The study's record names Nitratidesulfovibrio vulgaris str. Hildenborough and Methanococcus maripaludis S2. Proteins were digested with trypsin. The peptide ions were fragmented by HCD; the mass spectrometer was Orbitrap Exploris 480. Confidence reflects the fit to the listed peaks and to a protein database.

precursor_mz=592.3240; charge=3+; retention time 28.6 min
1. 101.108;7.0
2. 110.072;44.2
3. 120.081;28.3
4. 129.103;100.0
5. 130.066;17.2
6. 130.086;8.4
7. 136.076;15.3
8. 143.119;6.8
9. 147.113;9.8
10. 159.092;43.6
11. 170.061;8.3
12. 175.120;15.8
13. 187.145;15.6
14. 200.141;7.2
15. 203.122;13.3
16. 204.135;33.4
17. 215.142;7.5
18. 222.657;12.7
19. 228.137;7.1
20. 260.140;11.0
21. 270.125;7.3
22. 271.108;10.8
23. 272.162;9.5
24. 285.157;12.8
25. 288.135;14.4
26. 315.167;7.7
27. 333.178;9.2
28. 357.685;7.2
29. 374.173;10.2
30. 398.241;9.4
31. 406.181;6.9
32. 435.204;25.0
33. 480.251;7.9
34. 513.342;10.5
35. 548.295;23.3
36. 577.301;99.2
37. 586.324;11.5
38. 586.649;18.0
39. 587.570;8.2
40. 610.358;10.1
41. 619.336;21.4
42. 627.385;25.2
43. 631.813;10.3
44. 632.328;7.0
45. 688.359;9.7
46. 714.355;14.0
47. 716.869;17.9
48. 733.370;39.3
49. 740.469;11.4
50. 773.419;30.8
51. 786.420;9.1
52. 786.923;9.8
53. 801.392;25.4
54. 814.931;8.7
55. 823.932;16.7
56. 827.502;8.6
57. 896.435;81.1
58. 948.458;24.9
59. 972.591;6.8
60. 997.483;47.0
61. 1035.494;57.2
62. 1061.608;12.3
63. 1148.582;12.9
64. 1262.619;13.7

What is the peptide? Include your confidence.
KTLGLNISFSHPFEGK (99%)

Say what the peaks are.
101.108 [a1] | 110.072 [imm. H] | 120.081 [imm. F] | 129.103 [y1-H2O] | 130.086 [y1-NH3] | 147.113 [y1] | 187.145 [internal-TL-CO] | 200.141 [internal-LN-CO] | 204.135 [y2] | 215.142 [internal-TL] | 228.137 [internal-LN] | 272.162 [internal-TLG] | 285.157 [internal-GLN] | 315.167 [y3-H2O] | 333.178 [y3] | 357.685 [y6++] | 374.173 [internal-PFE] | 398.241 [internal-LGLN] | 480.251 [y4] | 513.342 [b5] | 577.301 [y5] | 586.324 [precursor-H2O+++] | 586.649 [precursor-NH3+++] | 610.358 [b6-NH3] | 627.385 [b6] | 631.813 [y11++] | 688.359 [y12++] | 714.355 [y6] | 716.869 [y13++] | 740.469 [b7] | 773.419 [y14++] | 786.420 [b14++] | 786.923 [b14++ 13C] | 801.392 [y7] | 814.931 [b15++] | 823.932 [y15++] | 827.502 [b8] | 948.458 [y8] | 1035.494 [y9] | 1061.608 [b10] | 1148.582 [y10] | 1262.619 [y11]